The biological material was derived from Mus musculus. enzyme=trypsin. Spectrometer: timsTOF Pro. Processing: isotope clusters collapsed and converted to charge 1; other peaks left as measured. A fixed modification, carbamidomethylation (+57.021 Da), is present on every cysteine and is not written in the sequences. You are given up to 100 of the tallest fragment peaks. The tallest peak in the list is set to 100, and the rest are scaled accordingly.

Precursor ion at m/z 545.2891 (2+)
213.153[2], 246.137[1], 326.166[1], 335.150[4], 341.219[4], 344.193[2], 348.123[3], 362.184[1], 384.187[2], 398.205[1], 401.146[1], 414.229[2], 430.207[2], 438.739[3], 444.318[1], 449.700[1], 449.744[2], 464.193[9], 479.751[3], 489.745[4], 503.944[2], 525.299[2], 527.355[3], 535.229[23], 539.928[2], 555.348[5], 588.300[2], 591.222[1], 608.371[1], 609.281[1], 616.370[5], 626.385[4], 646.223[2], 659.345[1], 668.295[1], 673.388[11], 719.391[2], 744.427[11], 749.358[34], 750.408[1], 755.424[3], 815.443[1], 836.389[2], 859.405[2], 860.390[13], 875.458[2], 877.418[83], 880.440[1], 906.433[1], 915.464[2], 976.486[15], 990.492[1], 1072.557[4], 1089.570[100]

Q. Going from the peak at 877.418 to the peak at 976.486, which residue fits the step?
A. The peaks are 99.068 apart, matching valine (V) with residue mass 99.068.

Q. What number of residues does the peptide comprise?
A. Number of residues: 8.

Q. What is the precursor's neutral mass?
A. 1088.564 Da, from (m/z − 1.00728) × 2.

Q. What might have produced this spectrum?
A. IVQK(hib)AECR 90%

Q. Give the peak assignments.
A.
- y2+, 335.15
- b3+, 341.22
- y6-H2O++, 430.21
- y3+, 464.19
- a4+, 527.36
- y4+, 535.23
- b4+, 555.35
- b5-H2O+, 608.37
- b5+, 626.39
- y5+, 749.36
- b6+, 755.42
- y6-H2O+, 859.41
- y6-NH3+, 860.39
- y6+, 877.42
- b7+, 915.46
- y7+, 976.49
- prec+, 1089.57

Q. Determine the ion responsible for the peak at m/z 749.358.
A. At m/z 749.358 the ion is y5+, which denotes the last 5 residues (KAECR), charge 1+.

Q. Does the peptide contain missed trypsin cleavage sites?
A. Zero.